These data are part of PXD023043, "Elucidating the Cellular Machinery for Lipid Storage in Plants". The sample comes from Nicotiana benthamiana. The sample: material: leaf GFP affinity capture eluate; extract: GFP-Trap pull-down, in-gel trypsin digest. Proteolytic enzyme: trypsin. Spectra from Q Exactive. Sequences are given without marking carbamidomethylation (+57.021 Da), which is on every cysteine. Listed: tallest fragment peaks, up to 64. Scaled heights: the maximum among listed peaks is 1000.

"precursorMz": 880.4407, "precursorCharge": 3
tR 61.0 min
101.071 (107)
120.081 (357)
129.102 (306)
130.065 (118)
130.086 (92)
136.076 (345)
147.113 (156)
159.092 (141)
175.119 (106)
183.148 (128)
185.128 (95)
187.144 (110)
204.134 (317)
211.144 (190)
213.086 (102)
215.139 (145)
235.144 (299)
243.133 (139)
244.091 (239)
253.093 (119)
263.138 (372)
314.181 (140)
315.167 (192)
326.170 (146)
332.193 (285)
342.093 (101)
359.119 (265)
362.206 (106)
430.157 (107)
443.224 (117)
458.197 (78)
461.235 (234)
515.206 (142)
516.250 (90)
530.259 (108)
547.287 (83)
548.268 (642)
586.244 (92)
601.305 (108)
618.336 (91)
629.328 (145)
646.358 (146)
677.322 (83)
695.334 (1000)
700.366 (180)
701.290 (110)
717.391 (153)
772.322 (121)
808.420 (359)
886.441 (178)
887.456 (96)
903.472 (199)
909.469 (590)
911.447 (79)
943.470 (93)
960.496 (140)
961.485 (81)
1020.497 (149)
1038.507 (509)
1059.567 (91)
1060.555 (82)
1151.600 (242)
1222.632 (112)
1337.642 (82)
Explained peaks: imm. Q (101.071), imm. F (120.081), y1-H2O (129.102), y1-NH3 (130.086), imm. Y (136.076), y1 (147.113), imm. W (159.092), LA internal (185.128), TL-CO internal (187.144), y2 (204.134), TL internal (215.139), a2 (235.144), LE internal (243.133), DQ internal (244.091), b2 (263.138), y3-H2O (314.181), y3-NH3 (315.167), y3 (332.193), DQD internal (359.119), b3 (362.206), DQDA internal (430.157), y4-H2O (443.224), y4 (461.235), b5-NH3 (516.250), y5-H2O (530.259), y5 (548.268), b6-NH3 (629.328), b6 (646.358), y6-H2O (677.322), y6 (695.334), b7-NH3 (700.366), b7 (717.391), y7 (808.420), b8-NH3 (886.441), b8 (903.472), y8 (909.469), b9-NH3 (943.470), b9 (960.496), y9-H2O (1020.497), y9 (1038.507), b10 (1059.567), y10 (1151.600), y11 (1222.632), y12 (1337.642)
Possible peptides:
1) VYVGNLAWGVDQDALETLFSEQGK (prob. 99%)
Modified residues: none; Molecular formula: C119H179N29O39; Precursor error: +3.3 ppm; Backbone bonds with an ion: 19 of 23; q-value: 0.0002; Measured neutral mass: 2638.300 Da; Order not fixed by the main ion series: V1-Y2, G4-L6, D11-Q12